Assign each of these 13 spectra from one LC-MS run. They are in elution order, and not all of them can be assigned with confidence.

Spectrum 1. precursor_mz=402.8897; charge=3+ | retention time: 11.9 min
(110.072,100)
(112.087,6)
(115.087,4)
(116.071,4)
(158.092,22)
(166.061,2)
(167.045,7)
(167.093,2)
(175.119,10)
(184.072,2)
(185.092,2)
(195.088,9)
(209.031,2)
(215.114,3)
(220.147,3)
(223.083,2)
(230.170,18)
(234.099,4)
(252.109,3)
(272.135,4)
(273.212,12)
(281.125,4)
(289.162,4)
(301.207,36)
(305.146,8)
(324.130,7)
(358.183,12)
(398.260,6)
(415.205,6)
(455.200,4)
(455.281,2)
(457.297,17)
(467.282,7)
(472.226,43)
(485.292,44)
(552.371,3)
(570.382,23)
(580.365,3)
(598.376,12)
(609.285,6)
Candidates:
#1 [TMT6plex]-APSIHGGS[Dehydrated]GGR | 0.90
PTMs: a TMT 6/10/11-plex tag on the N-terminus and dehydration on S8
Precursor mass error: +0.4 ppm
Protein's organism: Homo sapiens
Labelled peaks: imm. H (110.072) | imm. R-NH3 (112.087) | y1-NH3 (158.092) | internal GGS[Dehydrated]-H2O (166.061) | internal HG-CO (167.093) | y1 (175.119) | internal GGS[Dehydrated] (184.072) | internal PS (185.092) | internal HG (195.088) | y2-NH3 (215.114) | tag ion (230.170) | internal HGG (252.109) | y3-NH3 (272.135) | a1 (273.212) | y3 (289.162) | b1 (301.207) | y7^2 (305.146) | y4 (358.183) | b2 (398.260) | y5 (415.205) | y6-NH3 (455.200) | a3 (457.297) | b3-H2O (467.282) | y6 (472.226) | b3 (485.292) | a4 (570.382) | b4-H2O (580.365) | b4 (598.376) | y7 (609.285)

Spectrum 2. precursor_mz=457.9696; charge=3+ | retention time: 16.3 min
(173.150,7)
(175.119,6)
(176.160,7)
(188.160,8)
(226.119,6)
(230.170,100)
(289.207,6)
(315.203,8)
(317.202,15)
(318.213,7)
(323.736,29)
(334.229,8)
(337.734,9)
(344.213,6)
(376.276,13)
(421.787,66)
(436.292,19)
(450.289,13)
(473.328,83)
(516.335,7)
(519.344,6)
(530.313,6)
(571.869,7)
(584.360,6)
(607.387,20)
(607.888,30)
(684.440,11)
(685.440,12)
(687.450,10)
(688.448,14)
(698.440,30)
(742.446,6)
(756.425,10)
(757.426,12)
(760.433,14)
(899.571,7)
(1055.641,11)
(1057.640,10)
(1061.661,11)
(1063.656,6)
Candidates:
#1 [TMT6plex]-GRGLVVSPK[TMT6plex] with an M+1 precursor | 0.45
Labelled peaks: tag ion (230.170) | y1 (376.276) | y6^2 (436.292) | y2 (473.328)

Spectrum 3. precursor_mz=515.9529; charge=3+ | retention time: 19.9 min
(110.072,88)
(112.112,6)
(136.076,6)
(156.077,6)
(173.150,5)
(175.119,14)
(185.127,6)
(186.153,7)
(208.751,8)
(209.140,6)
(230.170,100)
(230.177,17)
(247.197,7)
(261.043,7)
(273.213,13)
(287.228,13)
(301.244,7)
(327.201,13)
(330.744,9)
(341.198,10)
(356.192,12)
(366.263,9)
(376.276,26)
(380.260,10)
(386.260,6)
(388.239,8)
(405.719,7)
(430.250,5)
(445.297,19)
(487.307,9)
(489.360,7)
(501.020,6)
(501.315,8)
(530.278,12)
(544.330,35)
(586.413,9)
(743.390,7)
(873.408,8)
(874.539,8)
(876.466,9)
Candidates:
#1 [TMT6plex]-SAVGHEYQS[Dehydrated]K[TMT6plex] | 0.90
PTMs: a TMT 6/10/11-plex tag on the N-terminus, dehydration on S9 and a TMT 6/10/11-plex tag on K10
Precursor mass error: +1.0 ppm
Protein's organism: Homo sapiens
Labelled peaks: imm. H (110.072) | imm. Y (136.076) | tag ion (230.170) | b5^2 (341.198) | y1 (376.276) | b2 (388.239) | b6^2 (405.719) | y2 (445.297) | b3 (487.307) | y7^2 (530.278) | b4 (544.330)

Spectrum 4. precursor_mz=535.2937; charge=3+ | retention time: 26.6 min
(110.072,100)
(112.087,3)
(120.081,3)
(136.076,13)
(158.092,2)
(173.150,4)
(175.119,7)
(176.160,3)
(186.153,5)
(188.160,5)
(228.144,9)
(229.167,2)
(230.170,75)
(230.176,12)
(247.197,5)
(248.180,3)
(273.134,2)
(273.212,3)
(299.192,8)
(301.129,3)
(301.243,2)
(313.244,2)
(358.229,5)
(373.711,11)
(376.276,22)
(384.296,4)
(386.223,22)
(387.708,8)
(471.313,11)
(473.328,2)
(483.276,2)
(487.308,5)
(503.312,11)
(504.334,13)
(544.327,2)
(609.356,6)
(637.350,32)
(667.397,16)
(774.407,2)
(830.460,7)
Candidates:
#1 [TMT6plex]-S[Dehydrated]SPPGHYYQK[TMT6plex] | 0.75
#2 [TMT6plex]-SS[Dehydrated]PPGHYYQK[TMT6plex] | 0.15
Positional isomers that this scan does not fully resolve.
Protein's organism: Homo sapiens
Labelled peaks, taking the likeliest candidate: imm. H (110.072) | imm. Y (136.076) | tag ion (230.170) | internal HY-CO (273.134) | b1 (299.192) | internal HY (301.129) | a2 (358.229) | y1 (376.276) | b2 (386.223) | b6^2 (387.708) | b3 (483.276) | y2-NH3 (487.308) | y2 (504.334) | a5 (609.356) | b5 (637.350) | y3 (667.397) | b6 (774.407) | y4 (830.460)

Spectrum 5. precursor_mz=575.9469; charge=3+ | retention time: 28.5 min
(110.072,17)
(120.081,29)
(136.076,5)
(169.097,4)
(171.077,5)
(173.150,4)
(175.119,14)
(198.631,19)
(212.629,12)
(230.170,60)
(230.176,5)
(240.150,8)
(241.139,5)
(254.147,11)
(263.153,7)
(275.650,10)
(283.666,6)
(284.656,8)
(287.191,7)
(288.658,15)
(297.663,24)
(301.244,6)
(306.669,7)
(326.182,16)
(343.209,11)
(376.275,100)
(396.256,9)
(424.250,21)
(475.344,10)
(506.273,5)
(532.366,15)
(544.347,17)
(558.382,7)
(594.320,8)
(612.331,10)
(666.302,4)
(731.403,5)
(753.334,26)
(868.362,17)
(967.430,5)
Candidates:
#1 [TMT6plex]-GHTSFVN[Deamidated]SC[Carbamidomethyl]YPAR | 0.90
PTMs: a TMT 6/10/11-plex tag on the N-terminus, deamidation on N7 and carbamidomethylation on C9
Precursor mass error: +2.6 ppm
Protein's organism: Homo sapiens
Labelled peaks: imm. H (110.072) | imm. F (120.081) | imm. Y (136.076) | internal PA (169.097) | y1 (175.119) | b2^2 (212.629) | tag ion (230.170) | b3-H2O^2 (254.147) | b3^2 (263.153) | b1 (287.191) | b4-H2O^2 (297.663) | b4^2 (306.669) | y3-NH3 (326.182) | y3 (343.209) | a2 (396.256) | b2 (424.250) | y4 (506.273) | b4-H2O (594.320) | b4 (612.331) | y5 (666.302) | y6 (753.334) | y7 (868.362) | y8 (967.430)

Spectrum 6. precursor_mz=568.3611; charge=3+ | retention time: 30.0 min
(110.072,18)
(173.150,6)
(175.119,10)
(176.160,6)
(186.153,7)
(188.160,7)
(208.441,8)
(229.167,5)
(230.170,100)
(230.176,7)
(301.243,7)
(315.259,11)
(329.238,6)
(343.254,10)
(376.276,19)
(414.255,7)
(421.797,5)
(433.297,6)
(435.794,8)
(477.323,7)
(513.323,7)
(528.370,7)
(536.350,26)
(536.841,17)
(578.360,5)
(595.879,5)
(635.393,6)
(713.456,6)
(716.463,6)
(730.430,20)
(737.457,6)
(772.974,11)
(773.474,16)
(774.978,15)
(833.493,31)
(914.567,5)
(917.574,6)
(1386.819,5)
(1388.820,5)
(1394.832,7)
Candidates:
#1 [TMT6plex]-PSVK[TMT6plex]PTSATK[TMT6plex] | 0.99
PTMs: a TMT 6/10/11-plex tag on the N-terminus, a TMT 6/10/11-plex tag on K4 and a TMT 6/10/11-plex tag on K10
Precursor mass error: +1.0 ppm
Protein's organism: Homo sapiens
Labelled peaks: tag ion (230.170) | y1 (376.276) | b2 (414.255) | b4^2 (435.794) | y2 (477.323) | b3 (513.323) | b7^2 (578.360) | y7^2 (595.879) | y4 (635.393) | y6 (833.493)

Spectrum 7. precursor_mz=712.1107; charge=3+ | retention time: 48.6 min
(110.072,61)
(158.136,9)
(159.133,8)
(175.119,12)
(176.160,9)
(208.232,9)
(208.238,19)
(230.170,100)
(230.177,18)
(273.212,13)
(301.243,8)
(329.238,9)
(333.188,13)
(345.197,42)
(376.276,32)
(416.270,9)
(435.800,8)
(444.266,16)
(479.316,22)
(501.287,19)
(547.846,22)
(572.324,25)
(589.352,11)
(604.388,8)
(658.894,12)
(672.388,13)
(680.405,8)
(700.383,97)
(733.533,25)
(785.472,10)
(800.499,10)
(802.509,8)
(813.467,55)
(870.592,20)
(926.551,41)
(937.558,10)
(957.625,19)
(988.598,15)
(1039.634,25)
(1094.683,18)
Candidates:
#1 [TMT6plex]-DVGAQILLHSHK[TMT6plex]K[TMT6plex] with an M+1 precursor | 0.99
PTMs: a TMT 6/10/11-plex tag on the N-terminus, a TMT 6/10/11-plex tag on K12 and a TMT 6/10/11-plex tag on K13
Protein's organism: Homo sapiens
Labelled peaks: imm. H (110.072) | tag ion (230.170) | b1 (345.197) | y1 (376.276) | a2 (416.270) | y3^2 (435.800) | b2 (444.266) | y4^2 (479.316) | b3 (501.287) | y5^2 (547.846) | b4 (572.324) | y6^2 (604.388) | a5 (672.388) | b5 (700.383) | y2 (733.533) | a6 (785.472) | b6 (813.467) | y3 (870.592) | b7 (926.551) | y4 (957.625) | b8 (1039.634) | y5 (1094.683)

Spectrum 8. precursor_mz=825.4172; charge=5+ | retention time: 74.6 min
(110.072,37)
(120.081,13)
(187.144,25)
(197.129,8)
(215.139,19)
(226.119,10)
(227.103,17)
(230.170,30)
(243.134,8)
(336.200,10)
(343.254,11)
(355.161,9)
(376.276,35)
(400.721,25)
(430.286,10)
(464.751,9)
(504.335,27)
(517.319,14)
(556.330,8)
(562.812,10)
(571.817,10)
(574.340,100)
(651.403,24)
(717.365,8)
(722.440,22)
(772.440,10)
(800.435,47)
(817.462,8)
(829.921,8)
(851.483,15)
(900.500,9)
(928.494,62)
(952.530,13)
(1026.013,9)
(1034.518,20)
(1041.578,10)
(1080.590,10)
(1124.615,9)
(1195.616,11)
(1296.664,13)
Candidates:
#1 [TMT6plex]-LSSGPEQITLEASSTEGHPGAPSPQHTDQTEAFQK[TMT6plex] with an M+2 precursor | 0.99
PTMs: a TMT 6/10/11-plex tag on the N-terminus and a TMT 6/10/11-plex tag on K35
Protein's organism: Homo sapiens
Labelled peaks: imm. H (110.072) | imm. F (120.081) | internal IT-CO (187.144) | internal IT-H2O (197.129) | internal IT (215.139) | internal PQ (226.119) | internal PE (227.103) | tag ion (230.170) | internal LE (243.134) | b1 (343.254) | internal PEQ (355.161) | y1 (376.276) | b2 (430.286) | y2 (504.335) | b3 (517.319) | b4-H2O (556.330) | b4 (574.340) | y3 (651.403) | y10^2 (717.365) | y4 (722.440) | a6 (772.440) | b6 (800.435) | y12^2 (829.921) | y5 (851.483) | a7 (900.500) | b7 (928.494) | y6 (952.530) | y17-NH3^2 (1026.013) | y17^2 (1034.518) | b8 (1041.578) | y7 (1080.590) | b9-H2O (1124.615) | y8 (1195.616) | y9 (1296.664)

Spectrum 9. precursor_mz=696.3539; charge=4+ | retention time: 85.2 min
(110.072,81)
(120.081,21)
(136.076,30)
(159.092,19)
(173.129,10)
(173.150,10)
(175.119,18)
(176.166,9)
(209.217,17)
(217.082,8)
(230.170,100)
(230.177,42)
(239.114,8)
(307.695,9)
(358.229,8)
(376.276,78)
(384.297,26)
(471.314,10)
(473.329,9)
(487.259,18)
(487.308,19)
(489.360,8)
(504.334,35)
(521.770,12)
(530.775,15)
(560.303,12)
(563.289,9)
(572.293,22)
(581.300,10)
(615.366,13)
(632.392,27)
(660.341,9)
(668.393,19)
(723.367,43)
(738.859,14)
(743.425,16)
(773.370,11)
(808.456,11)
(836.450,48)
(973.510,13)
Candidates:
#1 [TMT6plex]-GWSYIHSTWESEESLQQQK[TMT6plex] with an M+1 precursor | 0.99
PTMs: a TMT 6/10/11-plex tag on the N-terminus and a TMT 6/10/11-plex tag on K19
Protein's organism: Homo sapiens
Labelled peaks: imm. H (110.072) | imm. Y (136.076) | imm. W (159.092) | internal ES (217.082) | tag ion (230.170) | y1 (376.276) | b6^2 (487.259) | y2-NH3 (487.308) | y2 (504.334) | b7-H2O^2 (521.770) | b7^2 (530.775) | b3 (560.303) | b8-H2O^2 (572.293) | b8^2 (581.300) | y3-NH3 (615.366) | y3 (632.392) | b4 (723.367) | b10^2 (738.859) | y4-NH3 (743.425) | b11-H2O^2 (773.370) | a5 (808.456) | b5 (836.450) | b6 (973.510)

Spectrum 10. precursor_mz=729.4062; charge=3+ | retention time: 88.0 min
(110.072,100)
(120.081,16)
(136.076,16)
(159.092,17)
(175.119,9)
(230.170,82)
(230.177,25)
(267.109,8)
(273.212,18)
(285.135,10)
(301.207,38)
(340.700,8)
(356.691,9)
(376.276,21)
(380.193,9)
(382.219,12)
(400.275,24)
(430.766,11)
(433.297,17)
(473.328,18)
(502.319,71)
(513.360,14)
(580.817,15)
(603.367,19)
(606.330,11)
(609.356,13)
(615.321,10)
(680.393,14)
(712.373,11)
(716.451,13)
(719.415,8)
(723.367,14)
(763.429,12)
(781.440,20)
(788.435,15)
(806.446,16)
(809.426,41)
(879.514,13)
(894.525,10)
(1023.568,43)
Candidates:
#1 [TMT6plex]-APPNATLEHFYLTS[Dehydrated]GK[TMT6plex] | 0.90
PTMs: a TMT 6/10/11-plex tag on the N-terminus, dehydration on S14 and a TMT 6/10/11-plex tag on K16
Precursor mass error: +1.4 ppm
Protein's organism: Homo sapiens
Labelled peaks: imm. H (110.072) | imm. F (120.081) | imm. Y (136.076) | tag ion (230.170) | internal EH (267.109) | a1 (273.212) | internal HF (285.135) | b1 (301.207) | y1 (376.276) | internal LEH (380.193) | y2 (433.297) | y3 (502.319) | b9^2 (580.817) | y4 (603.367) | b4 (609.356) | b5 (680.393) | y5 (716.451) | b6-H2O (763.429) | b6 (781.440) | y6 (879.514) | b7 (894.525) | b8 (1023.568)

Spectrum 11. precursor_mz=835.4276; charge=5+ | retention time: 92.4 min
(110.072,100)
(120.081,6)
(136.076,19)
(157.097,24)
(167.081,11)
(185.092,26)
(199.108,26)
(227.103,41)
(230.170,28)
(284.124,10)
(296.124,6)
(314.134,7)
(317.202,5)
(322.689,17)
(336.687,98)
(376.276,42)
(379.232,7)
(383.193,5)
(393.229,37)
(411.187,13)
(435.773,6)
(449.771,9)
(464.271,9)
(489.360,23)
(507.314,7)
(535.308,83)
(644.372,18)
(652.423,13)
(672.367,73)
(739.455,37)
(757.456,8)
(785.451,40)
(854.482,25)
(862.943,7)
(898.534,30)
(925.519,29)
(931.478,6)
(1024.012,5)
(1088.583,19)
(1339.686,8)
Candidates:
#1 [TMT6plex]-SFAHLLPSPEPSPEGSYVGQHSQGLGGHYADSYLK[TMT6plex] with an M+2 precursor | 0.99
PTMs: a TMT 6/10/11-plex tag on the N-terminus and a TMT 6/10/11-plex tag on K35
Protein's organism: Homo sapiens
Labelled peaks: imm. H (110.072) | imm. F (120.081) | imm. Y (136.076) | internal VG (157.097) | internal PS-H2O (167.081) | internal PS (185.092) | internal PE-CO (199.108) | internal PE (227.103) | tag ion (230.170) | internal PEG (284.124) | internal SPE-H2O (296.124) | internal SPE (314.134) | b1 (317.202) | b4^2 (336.687) | y1 (376.276) | b5^2 (393.229) | internal PSPE (411.187) | b6^2 (449.771) | b2 (464.271) | y2 (489.360) | a3 (507.314) | b3 (535.308) | a4 (644.372) | y3 (652.423) | b4 (672.367) | y4 (739.455) | a5 (757.456) | b5 (785.451) | y5 (854.482) | y14^2 (862.943) | b6 (898.534) | y6 (925.519) | y15^2 (931.478) | y17^2 (1024.012) | y7 (1088.583) | y10 (1339.686)

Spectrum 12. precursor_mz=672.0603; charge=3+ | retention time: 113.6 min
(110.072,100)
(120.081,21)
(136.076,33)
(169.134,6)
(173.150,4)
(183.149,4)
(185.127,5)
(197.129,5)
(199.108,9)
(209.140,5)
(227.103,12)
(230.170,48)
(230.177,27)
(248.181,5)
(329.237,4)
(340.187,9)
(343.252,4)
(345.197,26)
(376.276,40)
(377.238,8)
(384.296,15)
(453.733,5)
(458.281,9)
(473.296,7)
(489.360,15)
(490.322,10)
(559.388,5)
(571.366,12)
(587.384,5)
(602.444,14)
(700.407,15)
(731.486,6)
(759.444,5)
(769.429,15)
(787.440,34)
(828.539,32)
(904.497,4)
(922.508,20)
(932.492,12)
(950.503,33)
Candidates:
#1 [TMT6plex]-N[Deamidated]LLESYHVPELIK[TMT6plex] | 0.99
PTMs: a TMT 6/10/11-plex tag on the N-terminus, deamidation on N1 and a TMT 6/10/11-plex tag on K13
Precursor mass error: +1.9 ppm
Protein's organism: Homo sapiens
Labelled peaks: imm. H (110.072) | imm. Y (136.076) | internal VP-CO (169.134) | internal VP (197.129) | internal PE-CO (199.108) | internal PE (227.103) | tag ion (230.170) | internal PEL (340.187) | b1 (345.197) | y1 (376.276) | b2 (458.281) | y2 (489.360) | b3 (571.366) | y3 (602.444) | b4 (700.407) | y4 (731.486) | a5 (759.444) | b5-H2O (769.429) | b5 (787.440) | y5 (828.539) | a6 (922.508) | b6-H2O (932.492) | b6 (950.503)

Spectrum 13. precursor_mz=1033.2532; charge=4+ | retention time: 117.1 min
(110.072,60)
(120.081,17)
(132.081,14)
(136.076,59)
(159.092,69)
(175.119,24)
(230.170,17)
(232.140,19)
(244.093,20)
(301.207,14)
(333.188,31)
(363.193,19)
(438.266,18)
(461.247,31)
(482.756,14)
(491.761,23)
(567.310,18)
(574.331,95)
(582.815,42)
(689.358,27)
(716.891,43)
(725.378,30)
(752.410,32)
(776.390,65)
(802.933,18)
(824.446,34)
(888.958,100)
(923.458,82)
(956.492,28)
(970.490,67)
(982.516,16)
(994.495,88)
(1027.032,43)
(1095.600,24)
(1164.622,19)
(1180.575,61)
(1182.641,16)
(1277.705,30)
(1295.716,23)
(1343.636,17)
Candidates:
#1 [TMT6plex]-AHESAVTGLSLHATGDYLLSSSDDQYWAFSDIQTGR with an M+2 precursor | 0.99
PTMs: a TMT 6/10/11-plex tag on the N-terminus
Protein's organism: Homo sapiens
Labelled peaks: imm. H (110.072) | imm. F (120.081) | imm. Y (136.076) | imm. W (159.092) | y1 (175.119) | tag ion (230.170) | y2 (232.140) | internal DQ (244.093) | b1 (301.207) | y3 (333.188) | b5^2 (363.193) | b2 (438.266) | y4 (461.247) | b8-H2O^2 (482.756) | b8^2 (491.761) | b3 (567.310) | y5 (574.331) | b10-H2O^2 (582.815) | y6 (689.358) | b12^2 (716.891) | b5 (725.378) | b13^2 (752.410) | y7 (776.390) | b14^2 (802.933) | b6 (824.446) | b16^2 (888.958) | y8 (923.458) | b17^2 (970.490) | b8 (982.516) | y9 (994.495) | b18^2 (1027.032) | b9 (1095.600) | b10-H2O (1164.622) | y10 (1180.575) | b10 (1182.641) | b11-H2O (1277.705) | b11 (1295.716) | y11 (1343.636)

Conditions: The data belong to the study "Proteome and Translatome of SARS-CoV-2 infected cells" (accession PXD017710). Source species: Homo sapiens. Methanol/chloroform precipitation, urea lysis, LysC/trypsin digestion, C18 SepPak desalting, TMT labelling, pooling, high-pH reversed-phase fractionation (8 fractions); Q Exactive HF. Conditions of this sample: run type: fraction series; material: cells; fraction: 7. Protease: trypsin. MS instrument: Q Exactive HF | fragmentation: HCD.